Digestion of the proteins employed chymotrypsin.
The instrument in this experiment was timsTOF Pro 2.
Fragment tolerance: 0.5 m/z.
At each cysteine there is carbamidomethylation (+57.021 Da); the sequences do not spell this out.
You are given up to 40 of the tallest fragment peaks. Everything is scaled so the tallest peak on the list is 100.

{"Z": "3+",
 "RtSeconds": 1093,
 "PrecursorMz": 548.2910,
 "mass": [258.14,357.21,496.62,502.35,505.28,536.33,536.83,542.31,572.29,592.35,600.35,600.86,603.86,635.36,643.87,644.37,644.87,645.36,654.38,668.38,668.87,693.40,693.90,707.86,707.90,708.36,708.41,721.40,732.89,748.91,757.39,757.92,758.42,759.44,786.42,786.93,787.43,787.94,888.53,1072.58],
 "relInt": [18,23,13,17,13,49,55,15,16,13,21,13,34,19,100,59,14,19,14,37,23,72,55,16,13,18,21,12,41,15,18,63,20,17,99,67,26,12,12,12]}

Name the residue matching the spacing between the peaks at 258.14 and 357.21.
The gap comes to 99.07. The residue that fits is valine (V), residue mass 99.07.

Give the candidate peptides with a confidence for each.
{"AGEVSQPSKEQLEKL": 0.99}

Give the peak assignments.
m/z 643.87: y11 2+
m/z 786.42: y14 2+
m/z 693.40: y12 2+
m/z 757.92: y13 2+
m/z 536.33: y9 2+
m/z 357.21: b4
m/z 600.35: y10 2+
m/z 258.14: b3
m/z 759.44: y6
m/z 502.35: y4
m/z 572.29: b6
m/z 542.31: p-H2O 3+
m/z 748.91: y13-H2O 2+

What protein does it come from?
Partner of Y14 and mago (PYM1, Q9BRP8), residues 173 to 187.

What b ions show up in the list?
b3, b4 and b6.

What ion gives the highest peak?
For m/z 643.87, the assignment is y11 2+: the last 11 residues (SQPSKEQLEKL), charge 2+.